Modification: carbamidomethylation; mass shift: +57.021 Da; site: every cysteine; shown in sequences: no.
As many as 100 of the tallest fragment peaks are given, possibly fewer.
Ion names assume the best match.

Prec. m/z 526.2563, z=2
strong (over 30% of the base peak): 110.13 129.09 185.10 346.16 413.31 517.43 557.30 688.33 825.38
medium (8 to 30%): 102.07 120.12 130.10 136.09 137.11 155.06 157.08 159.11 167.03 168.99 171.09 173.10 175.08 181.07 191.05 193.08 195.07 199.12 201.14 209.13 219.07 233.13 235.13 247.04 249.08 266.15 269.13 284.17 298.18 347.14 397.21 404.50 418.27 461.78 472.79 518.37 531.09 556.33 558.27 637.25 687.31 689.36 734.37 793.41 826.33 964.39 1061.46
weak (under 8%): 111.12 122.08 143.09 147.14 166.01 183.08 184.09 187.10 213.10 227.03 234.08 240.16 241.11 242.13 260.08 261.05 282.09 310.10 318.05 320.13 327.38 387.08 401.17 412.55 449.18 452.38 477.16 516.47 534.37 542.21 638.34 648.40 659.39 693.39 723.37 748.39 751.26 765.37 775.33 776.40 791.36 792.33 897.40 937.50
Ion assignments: y1 185.10, y2 284.17, y3 397.21, y4 557.30, y5 688.33, y6 825.38, y6 2+ 413.31, y7 2+ 461.78, b2 227.03, y1-H2O 167.03, y2-H2O 266.15, b2-H2O 209.13, b3-H2O 346.16, b4-H2O 477.16, b5-H2O 637.25, a1 102.07, a2 199.12, p-H2O 2+ 517.43, immonium H 110.13, y4 isotope 558.27, y5 isotope 689.36, y6 isotope 826.33
Match: EPHMCLVR[Label:13C(6)15N(4)]
Probability correct: 99%
Modified residues: a heavy SILAC label on R8; Chemical formula: C37[13C]6H72N10[15N]4O12S2; Theoretical neutral mass: 1050.4978 Da; Error: +0.2 ppm; Share of listed intensity explained: 46%; Observed mass: 1050.498 Da; Order not shown by the fragments: none

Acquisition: Source species: Homo sapiens. The spectra were recorded on Orbitrap Fusion. Expect fragment mass errors of up to 0.5 m/z.